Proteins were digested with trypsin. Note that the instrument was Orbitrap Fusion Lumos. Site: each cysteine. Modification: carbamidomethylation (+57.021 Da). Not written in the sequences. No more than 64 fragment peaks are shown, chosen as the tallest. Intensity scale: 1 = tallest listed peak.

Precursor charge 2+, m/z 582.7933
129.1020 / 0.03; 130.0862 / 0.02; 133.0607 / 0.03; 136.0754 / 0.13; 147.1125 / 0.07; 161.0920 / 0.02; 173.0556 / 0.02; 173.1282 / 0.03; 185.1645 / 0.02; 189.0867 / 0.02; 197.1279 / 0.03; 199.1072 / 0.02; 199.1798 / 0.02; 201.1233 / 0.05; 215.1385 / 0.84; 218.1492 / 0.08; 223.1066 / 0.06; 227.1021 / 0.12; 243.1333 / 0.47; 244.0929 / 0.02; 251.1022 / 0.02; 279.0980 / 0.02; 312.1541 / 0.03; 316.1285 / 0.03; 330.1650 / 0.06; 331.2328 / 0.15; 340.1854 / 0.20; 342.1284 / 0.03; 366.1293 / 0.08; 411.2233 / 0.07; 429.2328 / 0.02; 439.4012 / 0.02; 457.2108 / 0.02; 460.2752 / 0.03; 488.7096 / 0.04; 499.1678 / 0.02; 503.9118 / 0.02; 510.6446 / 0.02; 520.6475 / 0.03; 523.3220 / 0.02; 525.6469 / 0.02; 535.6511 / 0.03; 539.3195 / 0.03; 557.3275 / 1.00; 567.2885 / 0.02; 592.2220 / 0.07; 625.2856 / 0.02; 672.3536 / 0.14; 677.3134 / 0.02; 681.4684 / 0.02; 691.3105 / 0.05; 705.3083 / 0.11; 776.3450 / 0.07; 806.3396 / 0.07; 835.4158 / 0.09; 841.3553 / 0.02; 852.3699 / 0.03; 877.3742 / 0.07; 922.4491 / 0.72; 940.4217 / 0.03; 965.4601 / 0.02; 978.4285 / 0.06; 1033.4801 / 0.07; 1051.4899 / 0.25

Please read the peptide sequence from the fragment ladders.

A neutral mass of 1163.572 Da follows from the precursor at m/z 582.7933 with charge 2+.

y series, reading in from the C-terminus, initial value water plus a proton (19.018):
y1 147.1125: +128.0947 = K
y2 218.1492: +71.0367 = A
y3 331.2328: +113.0836 = L/I
y4 460.2752: +129.0424 = E
y5 557.3275: +97.0523 = P
y6 672.3536: +115.0261 = D
y7 835.4158: +163.0622 = Y
y8 922.4491: +87.0333 = S
y9 1051.4899: +129.0408 = E
Last y -> MH+ (whole peptide): 113.09 = L/I

Stepping through the b ions from the N-terminus, beginning from a proton (1.007):
b2 243.1333: +242.1260 = possibly E + L/I, or K + N
b3 330.1650: +87.0317 = S
b(n) 705.3083: +375.1433 = an unread stretch

Match: IESYDPELAK, calculated mass 1163.571 Da. The mass differences alone cannot distinguish L from I.

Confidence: almost certain
Matched peaks:
- 557.3275: y(5)
- 215.1385: a(2)
- 922.4491: y(8)
- 243.1333: b(2)
- 1051.4899: y(9)
- 340.1854: int(PEL)
- 331.2328: y(3)
- 672.3536: y(6)
- 136.0754: immonium Y
- 227.1021: int(PE)
- 705.3083: b(6)
- 835.4158: y(7)
- 366.1293: int(SYD)
- 218.1492: y(2)
- 1033.4801: y(9)-H2O
- 411.2233: int(PELA)
- 147.1125: y(1)
- 223.1066: int(SY-CO)
- 330.1650: b(3)
- 201.1233: y(2)-NH3
- 342.1284: int(DPE)
- 129.1020: y(1)-H2O
- 460.2752: y(4)
- 312.1541: b(3)-H2O
- 539.3195: y(5)-H2O
- 251.1022: int(SY)
- 279.0980: int(YD)
- 199.1072: int(PE-CO)
- 130.0862: y(1)-NH3
- 677.3134: a(6)